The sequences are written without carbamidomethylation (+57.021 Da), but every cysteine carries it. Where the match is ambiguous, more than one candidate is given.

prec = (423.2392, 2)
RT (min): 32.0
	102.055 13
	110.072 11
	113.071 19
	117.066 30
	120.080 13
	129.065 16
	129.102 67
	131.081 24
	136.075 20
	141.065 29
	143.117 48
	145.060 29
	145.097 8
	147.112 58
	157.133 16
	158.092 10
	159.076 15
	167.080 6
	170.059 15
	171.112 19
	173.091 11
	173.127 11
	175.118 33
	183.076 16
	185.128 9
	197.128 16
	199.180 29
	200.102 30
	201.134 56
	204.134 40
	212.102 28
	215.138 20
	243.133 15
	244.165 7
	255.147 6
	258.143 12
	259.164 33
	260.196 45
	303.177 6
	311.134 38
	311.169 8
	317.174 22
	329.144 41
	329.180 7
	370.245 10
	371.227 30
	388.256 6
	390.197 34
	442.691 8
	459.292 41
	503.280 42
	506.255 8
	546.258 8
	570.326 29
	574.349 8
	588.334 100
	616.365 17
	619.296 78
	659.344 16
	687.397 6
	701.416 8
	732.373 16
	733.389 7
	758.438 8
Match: SGIEAQLK
ID confidence: 99%
Elemental formula: C36H64N10O13
Calculated mass: 844.4654 Da
Mass error: -1.9 ppm
Intensity explained: 38%
Bonds covered: 7 of 7
Protein: NIF system FeS cluster assembly NifU C-terminal domain-containing protein (HMPREF9195_00752, A0AA87TH12)
Location: 56-63
Neutral mass: 844.464 Da
Fragment matches:
	102.055 13 <immonium E>
	110.072 11 <?>
	113.071 19 <?>
	117.066 30 <a_2>
	120.080 13 <?>
	129.065 16 <?>
	129.102 67 <y_1-H2O>
	131.081 24 <?>
	136.075 20 <?>
	141.065 29 <?>
	143.117 48 <?>
	145.060 29 <b_2>
	145.097 8 <?>
	147.112 58 <y_1>
	157.133 16 <?>
	158.092 10 <?>
	159.076 15 <?>
	167.080 6 <?>
	170.059 15 <?>
	171.112 19 <?>
	173.091 11 <?>
	173.127 11 <?>
	175.118 33 <?>
	183.076 16 <?>
	185.128 9 <?>
	197.128 16 <?>
	199.180 29 <?>
	200.102 30 <?>
	201.134 56 <?>
	204.134 40 <?>
	212.102 28 <?>
	215.138 20 <?>
	243.133 15 <?>
	244.165 7 <?>
	255.147 6 <?>
	258.143 12 <b_3>
	259.164 33 <?>
	260.196 45 <y_2>
	303.177 6 <?>
	311.134 38 <int EAQ-H2O>
	311.169 8 <?>
	317.174 22 <?>
	329.144 41 <int EAQ>
	329.180 7 <?>
	370.245 10 <y_3-H2O>
	371.227 30 <y_3-NH3>
	388.256 6 <y_3>
	390.197 34 <?>
	442.691 8 <?>
	459.292 41 <y_4>
	503.280 42 <?>
	506.255 8 <?>
	546.258 8 <?>
	570.326 29 <y_5-H2O>
	574.349 8 <?>
	588.334 100 <y_5>
	616.365 17 <?>
	619.296 78 <?>
	659.344 16 <?>
	687.397 6 <?>
	701.416 8 <y_6>
	732.373 16 <?>
	733.389 7 <?>
	758.438 8 <y_7>

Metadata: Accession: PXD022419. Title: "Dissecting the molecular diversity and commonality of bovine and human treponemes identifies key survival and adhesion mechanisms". Sample details: material: cell pellet. Enzyme used for proteolysis: trypsin. Measured on Q Exactive.